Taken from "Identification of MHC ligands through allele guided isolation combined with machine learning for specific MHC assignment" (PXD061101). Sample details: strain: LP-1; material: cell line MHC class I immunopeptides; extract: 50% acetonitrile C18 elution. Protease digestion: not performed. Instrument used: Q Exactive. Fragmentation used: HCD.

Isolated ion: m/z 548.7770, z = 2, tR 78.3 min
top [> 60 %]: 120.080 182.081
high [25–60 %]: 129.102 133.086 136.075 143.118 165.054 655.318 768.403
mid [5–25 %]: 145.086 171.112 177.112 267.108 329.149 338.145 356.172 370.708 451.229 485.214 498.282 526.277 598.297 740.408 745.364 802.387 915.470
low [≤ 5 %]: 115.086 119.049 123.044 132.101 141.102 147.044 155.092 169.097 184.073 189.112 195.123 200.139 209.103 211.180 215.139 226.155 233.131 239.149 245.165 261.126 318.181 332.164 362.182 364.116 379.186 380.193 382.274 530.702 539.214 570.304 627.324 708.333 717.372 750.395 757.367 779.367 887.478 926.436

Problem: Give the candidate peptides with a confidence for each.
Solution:
- GLFAHELFY, probability 0.99

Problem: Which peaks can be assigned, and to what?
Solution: 120.08 imm F; 136.08 imm Y; 143.12 a2+; 171.11 b2+; 182.08 y1+; 209.10 internal AH; 267.11 internal HE; 318.18 b3+; 329.15 y2+; 338.15 internal AHE; 356.17 internal FAH; 362.18 internal HEL-H2O; 380.19 internal HEL; 451.23 internal AHEL; 485.21 internal FAHE; 498.28 a5+; 526.28 b5+; 627.32 a6+; 655.32 b6+; 708.33 y5+; 740.41 a7+; 750.40 b7-H2O+; 768.40 b7+; 779.37 y6+; 887.48 a8+; 915.47 b8+; 926.44 y7+

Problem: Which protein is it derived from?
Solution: Inositol 1,4,5-trisphosphate-gated calcium channel ITPR3 (ITPR3, Q14573), residues 2333 to 2341.

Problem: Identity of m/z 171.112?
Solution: m/z 171.112, ion b2+, the first 2 residues (GL), charge 1+.